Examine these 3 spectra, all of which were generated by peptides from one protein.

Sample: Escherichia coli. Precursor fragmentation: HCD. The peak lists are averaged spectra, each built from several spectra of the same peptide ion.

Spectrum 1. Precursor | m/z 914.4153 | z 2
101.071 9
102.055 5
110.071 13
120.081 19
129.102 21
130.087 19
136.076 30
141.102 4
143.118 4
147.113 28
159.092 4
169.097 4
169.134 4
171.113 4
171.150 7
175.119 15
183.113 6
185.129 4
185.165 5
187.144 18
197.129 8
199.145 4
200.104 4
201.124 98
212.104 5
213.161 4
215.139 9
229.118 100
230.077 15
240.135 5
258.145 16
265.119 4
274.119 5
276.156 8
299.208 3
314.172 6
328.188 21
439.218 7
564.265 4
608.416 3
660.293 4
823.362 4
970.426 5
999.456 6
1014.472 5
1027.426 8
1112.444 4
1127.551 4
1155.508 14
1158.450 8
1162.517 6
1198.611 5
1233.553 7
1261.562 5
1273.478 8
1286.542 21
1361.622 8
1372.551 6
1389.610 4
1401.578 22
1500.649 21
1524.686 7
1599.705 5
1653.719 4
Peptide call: DLVVDMGQFYAQYEK, carrying a sodium ion in place of a proton (+21.982 Da) at an undetermined site (high, 99%)
Identified fragments:
immonium Q: 101.071
immonium F: 120.081
y1-18: 129.102
y1-17: 130.087
immonium Y: 136.076
y1: 147.113
internal VV-28: 171.150
internal LV-28: 185.165
internal VV: 199.145
internal AQ: 200.104
a2: 201.124
internal LV: 213.161
b2: 229.118
internal VVD: 314.172
b3: 328.188
y5: 660.293
y6: 823.362
y7: 970.426
y9: 1155.508
y10: 1286.542
y11: 1401.578
y12: 1500.649
y13: 1599.705

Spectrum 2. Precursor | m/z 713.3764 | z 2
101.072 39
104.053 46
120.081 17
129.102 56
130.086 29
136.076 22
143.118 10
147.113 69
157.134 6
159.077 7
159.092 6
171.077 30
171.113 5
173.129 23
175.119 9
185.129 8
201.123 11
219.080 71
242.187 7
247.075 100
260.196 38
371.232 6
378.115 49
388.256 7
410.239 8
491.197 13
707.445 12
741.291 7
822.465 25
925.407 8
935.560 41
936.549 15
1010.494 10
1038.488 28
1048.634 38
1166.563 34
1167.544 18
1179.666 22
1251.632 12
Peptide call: DMMLLDALIQLK with a sodium ion in place of a proton (+21.982 Da) (unlocalised) (high, 99%)
Identified fragments:
immonium Q: 101.072
immonium M: 104.053
y1-18: 129.102
y1-17: 130.086
y1: 147.113
internal AL-28: 157.134
internal AL: 185.129
a2: 219.080
y2-18: 242.187
b2: 247.075
y2: 260.196
y3-17: 371.232
b3: 378.115
y3: 388.256
b4: 491.197
b6: 741.291
y7: 822.465
b8: 925.407
y8: 935.560
y8 iso1: 936.549
a9: 1010.494
b9: 1038.488
y9: 1048.634
b10: 1166.563
y10: 1179.666

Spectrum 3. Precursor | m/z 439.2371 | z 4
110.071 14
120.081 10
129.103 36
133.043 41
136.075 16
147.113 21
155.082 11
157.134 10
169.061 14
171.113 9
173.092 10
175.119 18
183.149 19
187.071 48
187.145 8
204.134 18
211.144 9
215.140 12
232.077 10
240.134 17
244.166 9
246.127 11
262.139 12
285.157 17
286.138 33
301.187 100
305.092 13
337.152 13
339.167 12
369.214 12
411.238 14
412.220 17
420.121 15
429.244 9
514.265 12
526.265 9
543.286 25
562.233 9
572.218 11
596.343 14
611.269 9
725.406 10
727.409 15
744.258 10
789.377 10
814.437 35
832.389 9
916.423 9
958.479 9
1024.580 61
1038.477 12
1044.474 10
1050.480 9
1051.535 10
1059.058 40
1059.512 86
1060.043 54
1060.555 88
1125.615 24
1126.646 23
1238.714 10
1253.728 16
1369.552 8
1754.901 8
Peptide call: NGLAC(+57.02)ITPISALNQPGK (high, 99%)
Identified fragments:
y1-18: 129.103
immonium C(cam): 133.043
y1: 147.113
y2: 204.134
b3: 285.157
y3: 301.187
b4-17: 339.167
internal PISA: 369.214
y4-18: 411.238
y4-17: 412.220
y4: 429.244
y5-17: 526.265
y5: 543.286
internal PISALN: 596.343
y7: 727.409
y8: 814.437
y10: 1024.580
y11: 1125.615
y12: 1238.714

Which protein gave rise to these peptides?
Succinate dehydrogenase iron-sulfur subunit (sdhB, P07014).

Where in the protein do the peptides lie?
DMMLLDALIQLK (32-43), NGLACITPISALNQPGK (71-87), DLVVDMGQFYAQYEK (102-116).

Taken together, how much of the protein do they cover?
They account for 44 of the protein's 238 residues (18%).